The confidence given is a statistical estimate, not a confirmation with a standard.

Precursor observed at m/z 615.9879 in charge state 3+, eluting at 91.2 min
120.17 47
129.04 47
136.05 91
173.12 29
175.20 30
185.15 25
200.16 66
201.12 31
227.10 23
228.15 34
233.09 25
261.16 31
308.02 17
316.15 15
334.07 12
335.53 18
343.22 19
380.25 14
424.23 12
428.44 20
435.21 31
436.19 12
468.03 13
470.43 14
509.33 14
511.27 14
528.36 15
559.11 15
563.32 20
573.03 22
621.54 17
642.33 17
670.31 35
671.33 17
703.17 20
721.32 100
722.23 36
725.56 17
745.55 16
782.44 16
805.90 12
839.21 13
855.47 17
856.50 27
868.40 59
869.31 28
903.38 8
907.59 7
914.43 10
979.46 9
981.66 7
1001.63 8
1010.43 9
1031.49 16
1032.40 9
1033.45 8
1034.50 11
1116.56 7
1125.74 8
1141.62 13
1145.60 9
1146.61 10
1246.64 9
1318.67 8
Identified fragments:
- 175.20: y1
- 435.21: y3
- 563.32: y4
- 721.32: y6
- 868.40: y7
- 1031.49: y8
- 1145.60: y9
- 1246.64: y10
- 228.15: b2
- 642.33: b12++
- 511.27: b5-H2O
- 200.16: a2
- 120.17: imm F
- 136.05: imm Y
- 436.19: y3 M+1
- 722.23: y6 M+1
- 869.31: y7 M+1
- 1032.40: y8 M+1
Peptide: NLTSIATNYFGTQFLR
Estimated probability: 0.99
Molecular formula: C84H128N22O25; Error: -0.1 ppm; Backbone bonds with an ion: 9 of 15; Neutral mass: 1844.942 Da; Order not shown by the fragments: N1-L2, T3-A6, G11-T12, F14-L15

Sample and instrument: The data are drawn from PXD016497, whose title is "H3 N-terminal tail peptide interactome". Organism: Xenopus laevis. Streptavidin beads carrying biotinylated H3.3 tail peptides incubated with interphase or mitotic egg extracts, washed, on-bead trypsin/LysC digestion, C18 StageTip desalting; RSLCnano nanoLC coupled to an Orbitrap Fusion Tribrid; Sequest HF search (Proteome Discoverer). Recorded for this sample: material: egg extract; extract: biotinylated H3.3 N-terminal tail peptide pull-down, streptavidin beads. Enzyme used for proteolysis: trypsin. Precursors were fragmented using HCD. Fragment masses are of low resolution, good to about 0.5 m/z.